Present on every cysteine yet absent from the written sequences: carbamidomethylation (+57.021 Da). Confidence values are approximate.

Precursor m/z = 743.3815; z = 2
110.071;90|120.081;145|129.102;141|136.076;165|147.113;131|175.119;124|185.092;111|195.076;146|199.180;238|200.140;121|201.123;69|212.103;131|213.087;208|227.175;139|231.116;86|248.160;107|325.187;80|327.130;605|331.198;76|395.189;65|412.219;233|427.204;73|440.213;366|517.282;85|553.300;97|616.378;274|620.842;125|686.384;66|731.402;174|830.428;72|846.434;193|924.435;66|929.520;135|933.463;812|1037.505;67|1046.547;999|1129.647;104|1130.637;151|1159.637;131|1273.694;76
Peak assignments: 175.119: y1; 616.378: y6; 731.402: y7; 846.434: y8; 933.463: y9; 1046.547: y10; 1159.637: y11; 213.087: b2; 327.130: b3; 440.213: b4; 553.300: b5; 195.076: b2-H2O; 185.092: a2; 412.219: a4; 199.180: int(IL-CO); 201.123: int(LS); 212.103: int(PN); 227.175: int(IL); 325.187: int(PNI)
Ranked matches: {"DPNILSDDGTVALR": 0.99}
Modifications: none
Chemical formula: C62H104N18O24
Protein's organism: Homo sapiens
Precursor neutral mass: 1484.748 Da
Order not shown by the fragments: D1-P2, G9-L13

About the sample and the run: Taxon: Homo sapiens. Fragmentation mode: HCD.